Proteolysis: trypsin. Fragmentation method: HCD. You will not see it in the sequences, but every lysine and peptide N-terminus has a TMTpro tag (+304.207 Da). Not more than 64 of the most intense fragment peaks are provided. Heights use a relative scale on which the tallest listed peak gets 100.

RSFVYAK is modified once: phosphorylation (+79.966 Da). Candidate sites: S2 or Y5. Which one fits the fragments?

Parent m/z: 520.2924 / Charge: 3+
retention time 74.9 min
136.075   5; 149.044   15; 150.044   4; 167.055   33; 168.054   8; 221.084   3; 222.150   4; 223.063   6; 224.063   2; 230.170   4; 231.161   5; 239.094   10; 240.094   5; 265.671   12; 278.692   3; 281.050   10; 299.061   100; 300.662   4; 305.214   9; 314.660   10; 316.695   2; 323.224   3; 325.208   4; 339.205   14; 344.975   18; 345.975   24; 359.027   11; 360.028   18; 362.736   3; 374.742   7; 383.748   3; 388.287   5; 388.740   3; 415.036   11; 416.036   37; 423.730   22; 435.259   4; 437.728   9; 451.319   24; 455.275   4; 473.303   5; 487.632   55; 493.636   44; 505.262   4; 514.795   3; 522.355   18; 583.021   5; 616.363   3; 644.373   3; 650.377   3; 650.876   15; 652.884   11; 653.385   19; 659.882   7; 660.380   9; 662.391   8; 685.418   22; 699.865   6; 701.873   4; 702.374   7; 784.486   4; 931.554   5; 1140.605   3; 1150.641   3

site: S2 | peptide: RS[Phospho]FVYAK. Checked against b2^2 at 314.660, b4^2 at 437.728 and y3 at 685.418: S2 fits, no fit for Y5.

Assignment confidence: secure
Matched peaks: 136.075 = imm Y, 231.161 = b1^2, 265.671 = b2-H3PO4^2, 305.214 = intact tag, 314.660 = b2^2, 339.205 = b3-H3PO4^2, 388.740 = b4-H3PO4^2, 437.728 = b4^2, 451.319 = y1, 487.632 = precursor-H3PO4^3, 522.355 = y2, 685.418 = y3, 784.486 = y4, 931.554 = y5